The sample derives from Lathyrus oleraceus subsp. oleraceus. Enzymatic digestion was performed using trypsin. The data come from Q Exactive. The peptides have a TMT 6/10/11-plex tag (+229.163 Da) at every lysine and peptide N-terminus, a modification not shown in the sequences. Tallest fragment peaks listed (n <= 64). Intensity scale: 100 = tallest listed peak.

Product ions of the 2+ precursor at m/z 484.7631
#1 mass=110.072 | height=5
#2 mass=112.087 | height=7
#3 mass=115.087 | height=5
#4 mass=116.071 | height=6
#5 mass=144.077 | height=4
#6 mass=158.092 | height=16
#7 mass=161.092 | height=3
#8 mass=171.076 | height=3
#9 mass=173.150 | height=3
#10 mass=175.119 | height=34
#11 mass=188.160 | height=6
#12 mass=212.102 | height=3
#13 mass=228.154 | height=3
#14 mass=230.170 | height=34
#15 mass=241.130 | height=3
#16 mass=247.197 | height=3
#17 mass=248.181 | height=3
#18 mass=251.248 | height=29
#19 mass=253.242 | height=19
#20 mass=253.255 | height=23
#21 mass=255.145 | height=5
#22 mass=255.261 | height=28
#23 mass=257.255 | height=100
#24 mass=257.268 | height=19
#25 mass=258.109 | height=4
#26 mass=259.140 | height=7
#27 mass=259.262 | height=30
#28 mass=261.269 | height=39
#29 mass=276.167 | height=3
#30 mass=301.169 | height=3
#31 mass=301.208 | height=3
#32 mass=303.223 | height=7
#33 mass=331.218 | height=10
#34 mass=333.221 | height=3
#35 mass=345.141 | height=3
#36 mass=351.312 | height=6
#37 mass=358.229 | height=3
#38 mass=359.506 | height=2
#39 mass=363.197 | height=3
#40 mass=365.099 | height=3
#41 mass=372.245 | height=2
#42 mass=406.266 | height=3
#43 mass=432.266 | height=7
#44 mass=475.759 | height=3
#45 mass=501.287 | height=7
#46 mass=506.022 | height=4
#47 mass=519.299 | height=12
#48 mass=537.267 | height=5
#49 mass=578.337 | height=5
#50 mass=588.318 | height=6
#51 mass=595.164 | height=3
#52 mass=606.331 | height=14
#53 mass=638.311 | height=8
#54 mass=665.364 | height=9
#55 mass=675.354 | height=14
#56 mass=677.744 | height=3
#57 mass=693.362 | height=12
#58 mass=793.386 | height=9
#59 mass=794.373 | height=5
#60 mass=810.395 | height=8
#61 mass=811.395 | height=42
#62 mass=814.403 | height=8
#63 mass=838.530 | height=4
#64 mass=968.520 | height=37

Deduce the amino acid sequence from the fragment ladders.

The precursor's neutral mass is 967.512 Da, given m/z 484.7631 and charge 2+.

The y ladder begins at 19.018 (water plus a proton) and is read from the C-terminus:
y1 175.119: +156.101 = R
y2 276.167: +101.048 = T
y3 363.197: +87.030 = S
y5 537.267: +174.070 = possibly S + S
y6 638.311: +101.044 = T
Last y -> MH+ (whole peptide): 330.21 = T with the terminal +229.16

Starting from a proton (1.007), the b series reads from the N-terminus:
b1 331.218: +330.211 = T with the terminal +229.16
b2 432.266: +101.048 = T
b3 519.299: +87.033 = S
b4 606.331: +87.032 = S
b5 693.362: +87.031 = S
Subtracting water and the last b ion from MH+: 257.15 = possibly R + T

TTSSSTR matches; calculated mass 967.514 Da.

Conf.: almost certain
Annotated peaks: 175.119 (y1); 276.167 (y2); 363.197 (y3); 537.267 (y5); 638.311 (y6); 331.218 (b1); 432.266 (b2); 519.299 (b3); 606.331 (b4); 693.362 (b5); 158.092 (y1-NH3); 259.140 (y2-NH3); 501.287 (b3-H2O); 588.318 (b4-H2O); 675.354 (b5-H2O); 303.223 (a1); 578.337 (a4); 665.364 (a5); 475.759 (p-H2O 2+); 968.520 (p); 112.087 (Imm-R-NH3); 230.170 (whole tag)